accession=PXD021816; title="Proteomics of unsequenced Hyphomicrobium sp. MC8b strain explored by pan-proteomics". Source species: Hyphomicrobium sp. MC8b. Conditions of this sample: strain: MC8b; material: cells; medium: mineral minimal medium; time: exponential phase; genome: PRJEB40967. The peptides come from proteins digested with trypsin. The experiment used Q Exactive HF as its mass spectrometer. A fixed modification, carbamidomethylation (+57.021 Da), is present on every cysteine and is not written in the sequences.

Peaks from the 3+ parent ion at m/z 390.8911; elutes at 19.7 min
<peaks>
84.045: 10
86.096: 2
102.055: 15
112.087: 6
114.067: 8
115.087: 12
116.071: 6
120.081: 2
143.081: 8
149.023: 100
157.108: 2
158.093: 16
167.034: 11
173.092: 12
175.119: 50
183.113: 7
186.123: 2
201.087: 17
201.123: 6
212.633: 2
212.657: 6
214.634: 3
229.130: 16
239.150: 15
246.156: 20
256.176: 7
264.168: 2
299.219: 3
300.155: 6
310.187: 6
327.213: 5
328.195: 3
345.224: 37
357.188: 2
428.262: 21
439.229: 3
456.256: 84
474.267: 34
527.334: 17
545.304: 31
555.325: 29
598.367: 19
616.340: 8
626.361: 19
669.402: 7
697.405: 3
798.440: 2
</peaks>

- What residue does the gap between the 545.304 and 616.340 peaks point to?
  The peaks are 71.036 apart, matching alanine (A) with residue mass 71.037.

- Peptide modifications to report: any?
  No.

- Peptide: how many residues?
  11 residues long.

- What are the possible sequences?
  1. VRAEVAAEVAR, 99%

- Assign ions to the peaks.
  y(1)+ 175.119, y(2)+ 246.156, y(3)+ 345.224, y(4)+ 474.267, y(5)+ 545.304, y(6)+ 616.340, b(2)+ 256.176, b(3)+ 327.213, b(4)+ 456.256, b(5)+ 555.325, b(6)+ 626.361, b(7)+ 697.405, y(1)-H2O+ 157.108, y(1)-NH3+ 158.093, y(2)-NH3+ 229.130, y(3)-NH3+ 328.195, b(2)-NH3+ 239.150, b(2)-NH3++ 120.081, b(3)-NH3+ 310.187, b(4)-NH3+ 439.229, a(3)+ 299.219, a(4)+ 428.262, a(6)+ 598.367, a(7)+ 669.402, internal AA-CO 115.087, internal AA 143.081, internal AE-CO 173.092, internal AE 201.087, internal AEV 300.155, internal RAE 357.188, imm(E-H2O) 84.045, imm(E) 102.055, imm(R-NH3) 112.087

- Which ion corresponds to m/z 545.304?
  That's y(5)+ at m/z 545.304, in other words the last 5 residues (AEVAR), charge 1+.

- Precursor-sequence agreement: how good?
  The theoretical value, m/z 390.8912, yields a relative error of -0.2 ppm.